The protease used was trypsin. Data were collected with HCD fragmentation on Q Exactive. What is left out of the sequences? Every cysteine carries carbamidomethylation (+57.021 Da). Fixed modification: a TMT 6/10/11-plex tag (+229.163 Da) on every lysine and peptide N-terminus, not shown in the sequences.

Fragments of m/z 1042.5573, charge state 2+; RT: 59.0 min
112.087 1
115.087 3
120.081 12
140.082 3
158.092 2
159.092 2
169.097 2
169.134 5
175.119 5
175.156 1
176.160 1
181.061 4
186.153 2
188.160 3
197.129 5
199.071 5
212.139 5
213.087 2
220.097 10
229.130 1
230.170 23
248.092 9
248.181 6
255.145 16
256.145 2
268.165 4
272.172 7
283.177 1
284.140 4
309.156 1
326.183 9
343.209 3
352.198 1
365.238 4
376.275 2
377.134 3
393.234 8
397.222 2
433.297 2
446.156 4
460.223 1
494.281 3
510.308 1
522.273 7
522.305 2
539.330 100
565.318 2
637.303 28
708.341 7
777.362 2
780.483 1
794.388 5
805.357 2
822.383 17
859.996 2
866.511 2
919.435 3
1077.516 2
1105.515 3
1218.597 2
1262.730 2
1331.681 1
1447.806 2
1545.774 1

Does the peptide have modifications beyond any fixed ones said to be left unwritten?
Nope.

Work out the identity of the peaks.
175.119 y1 +R, 272.172 y2 +P, 343.209 y3 +A, 539.330 y5 +PV, 866.511 y8 +LVD, 1262.730 y11 +PWL, 1447.806 y13 +AN, 393.234 b1 +Y, 522.273 b2 +E, 637.303 b3 +D, 708.341 b4 +A, 822.383 b5 +N, 919.435 b6 +P, 1105.515 b7 +W, 1218.597 b8 +L, 1331.681 b9 +L, 1545.774 b11 +VD, 158.092 y1-NH3, 255.145 y2-NH3, 326.183 y3-NH3, 522.305 y5-NH3, 805.357 b5-NH3, 365.238 a1, 494.281 a2, 794.388 a5, 1077.516 a7, 169.097 int(AP), 169.134 int(PV-CO), 197.129 int(PV), 213.087 int(DP), 256.145 int(PW-CO), 268.165 int(PVA), 284.140 int(PW), 397.222 int(PWL), 510.308 int(PWLL), 112.087 R-NH3 immonium, 159.092 W immonium, 230.170 whole tag

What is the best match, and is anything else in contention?
YEDANPWLLVDPVAPR (0.99)

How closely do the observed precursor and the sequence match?
Taking 1042.5543 as the calculated m/z, the error equals +2.8 ppm.

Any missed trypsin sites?
No.

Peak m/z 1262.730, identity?
The peak at m/z 1262.730 is y11: the last 11 residues (PWLLVDPVAPR), charge 1+.